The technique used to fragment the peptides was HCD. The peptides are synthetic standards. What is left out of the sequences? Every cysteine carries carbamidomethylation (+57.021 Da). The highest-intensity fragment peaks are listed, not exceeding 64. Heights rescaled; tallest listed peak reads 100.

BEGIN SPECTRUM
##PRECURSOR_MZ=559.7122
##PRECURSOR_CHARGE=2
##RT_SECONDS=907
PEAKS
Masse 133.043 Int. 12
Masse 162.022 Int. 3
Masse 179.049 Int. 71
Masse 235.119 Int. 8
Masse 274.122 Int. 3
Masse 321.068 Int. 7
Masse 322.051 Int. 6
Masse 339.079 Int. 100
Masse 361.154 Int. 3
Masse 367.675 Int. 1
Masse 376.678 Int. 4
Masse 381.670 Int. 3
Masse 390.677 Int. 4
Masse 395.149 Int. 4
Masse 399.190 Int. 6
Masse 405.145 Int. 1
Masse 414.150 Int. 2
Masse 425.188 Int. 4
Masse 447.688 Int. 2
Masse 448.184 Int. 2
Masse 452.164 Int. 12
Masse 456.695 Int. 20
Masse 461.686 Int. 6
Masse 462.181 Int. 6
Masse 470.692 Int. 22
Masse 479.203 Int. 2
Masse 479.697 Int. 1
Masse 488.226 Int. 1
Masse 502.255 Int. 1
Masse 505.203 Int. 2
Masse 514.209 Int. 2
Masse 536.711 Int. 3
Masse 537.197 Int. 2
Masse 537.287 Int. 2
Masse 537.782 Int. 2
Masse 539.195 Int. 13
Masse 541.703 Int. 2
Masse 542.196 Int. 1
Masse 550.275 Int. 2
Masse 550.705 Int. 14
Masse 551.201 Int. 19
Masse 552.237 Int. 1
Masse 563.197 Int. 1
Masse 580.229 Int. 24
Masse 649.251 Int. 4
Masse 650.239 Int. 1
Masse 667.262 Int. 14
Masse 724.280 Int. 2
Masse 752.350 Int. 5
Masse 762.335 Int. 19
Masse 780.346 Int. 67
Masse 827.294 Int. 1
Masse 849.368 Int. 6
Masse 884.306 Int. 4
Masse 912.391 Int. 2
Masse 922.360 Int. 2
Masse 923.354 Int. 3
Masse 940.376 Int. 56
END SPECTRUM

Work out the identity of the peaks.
{"339.079": "y2", "179.049": "y1", "780.346": "b7", "940.376": "b8", "580.229": "b5", "470.692": "b8 2+", "762.335": "b7-H2O", "551.201": "precursor-NH3 2+", "667.262": "b6", "550.705": "precursor-H2O 2+", "539.195": "y4", "133.043": "imm C(cam)", "235.119": "b2", "321.068": "y2-H2O", "462.181": "b8-NH3 2+", "461.686": "b8-H2O 2+", "752.350": "a7", "884.306": "y7", "649.251": "b6-H2O", "390.677": "b7 2+", "395.149": "b3", "381.670": "b7-H2O 2+", "361.154": "int SLC", "923.354": "b8-NH3", "274.122": "int LC", "922.360": "b8-H2O", "724.280": "y6", "650.239": "b6-NH3", "552.237": "a5"}

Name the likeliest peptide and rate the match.
PHCGQSLCC (confidence 90%) / PHCQGSLCC (confidence 5%)
The order of two neighbouring residues is in doubt.